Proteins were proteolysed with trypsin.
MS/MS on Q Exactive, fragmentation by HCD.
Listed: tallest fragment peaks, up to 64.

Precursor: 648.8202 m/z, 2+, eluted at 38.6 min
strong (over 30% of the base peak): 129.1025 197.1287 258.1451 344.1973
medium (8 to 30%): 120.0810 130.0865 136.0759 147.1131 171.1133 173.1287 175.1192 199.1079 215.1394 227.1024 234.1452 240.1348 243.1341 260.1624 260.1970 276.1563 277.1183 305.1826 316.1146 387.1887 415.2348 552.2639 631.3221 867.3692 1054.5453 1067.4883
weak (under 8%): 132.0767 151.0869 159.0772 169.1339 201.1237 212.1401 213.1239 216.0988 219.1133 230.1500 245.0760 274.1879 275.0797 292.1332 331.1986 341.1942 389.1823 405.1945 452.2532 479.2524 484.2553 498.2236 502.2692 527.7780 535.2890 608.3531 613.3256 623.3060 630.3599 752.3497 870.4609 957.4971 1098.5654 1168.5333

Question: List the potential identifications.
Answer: KTSIDEAFEEK, almost certain

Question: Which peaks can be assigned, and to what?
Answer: 120.0810 Imm-F | 129.1025 y1-H2O | 130.0865 y1-NH3 | 147.1131 y1 | 212.1401 b2-H2O | 213.1239 b2-NH3 | 230.1500 b2 | 258.1451 y2-H2O | 276.1563 y2 | 316.1146 internal-DEA | 387.1887 y3-H2O | 405.1945 y3 | 552.2639 y4 | 623.3060 y5 | 752.3497 y6 | 867.3692 y7 | 1067.4883 y9 | 1168.5333 y10
Looks chimeric with: NEPSGSLHGIMR, 2+, precursor 649.32. Ions: 175.1192 y1 | 613.3256 y5 | 870.4609 y8 | 957.4971 y9 | 1054.5453 y10